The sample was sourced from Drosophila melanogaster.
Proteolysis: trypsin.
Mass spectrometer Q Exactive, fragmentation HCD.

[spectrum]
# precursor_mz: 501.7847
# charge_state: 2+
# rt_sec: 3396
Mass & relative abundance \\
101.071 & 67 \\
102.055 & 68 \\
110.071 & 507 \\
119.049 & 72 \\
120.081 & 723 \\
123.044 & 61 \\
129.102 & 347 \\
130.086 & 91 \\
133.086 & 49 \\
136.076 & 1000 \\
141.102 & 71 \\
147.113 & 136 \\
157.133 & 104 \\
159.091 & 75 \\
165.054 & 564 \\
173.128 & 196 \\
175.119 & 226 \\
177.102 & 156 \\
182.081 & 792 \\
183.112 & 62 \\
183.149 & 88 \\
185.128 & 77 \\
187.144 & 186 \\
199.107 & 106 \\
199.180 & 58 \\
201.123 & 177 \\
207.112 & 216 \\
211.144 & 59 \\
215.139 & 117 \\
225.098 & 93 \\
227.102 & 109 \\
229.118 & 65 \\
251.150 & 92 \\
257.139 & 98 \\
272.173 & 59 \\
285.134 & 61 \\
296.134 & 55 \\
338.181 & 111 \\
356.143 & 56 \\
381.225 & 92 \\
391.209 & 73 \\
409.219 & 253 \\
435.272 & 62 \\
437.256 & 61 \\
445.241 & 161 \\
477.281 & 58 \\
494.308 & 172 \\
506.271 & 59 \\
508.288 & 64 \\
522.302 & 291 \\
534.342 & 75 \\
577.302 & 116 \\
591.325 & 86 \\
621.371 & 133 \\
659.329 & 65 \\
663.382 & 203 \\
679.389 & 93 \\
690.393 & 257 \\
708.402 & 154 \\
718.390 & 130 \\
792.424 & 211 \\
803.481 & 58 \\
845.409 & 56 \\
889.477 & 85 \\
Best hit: LASHLVSLY
Chance of being right: 0.99
Modified residues: none; Theoretical neutral mass: 1001.5546 Da; Matched intensity: 42%; Bonds covered: 7 of 8; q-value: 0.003; From protein: DNA replication licensing factor MCM4 (dpa, Q26454); Protein positions: 664-672; Protein's organism: Drosophila melanogaster; Neutral mass: 1001.555 Da; Peptide ends: one end was not made by the enzyme; Stretches of unproven order: S3-H4
Matched peaks:
182.08 → y1
889.48 → y8
445.24 → y8(2+)
185.13 → b2
409.22 → b4
522.30 → b5
621.37 → b6
708.40 → b7
391.21 → b4-H2O
690.39 → b7-H2O
803.48 → b8-H2O
157.13 → a2
381.23 → a4
494.31 → a5
296.13 → internal ASH
338.18 → internal SHL
110.07 → Imm-H
136.08 → Imm-Y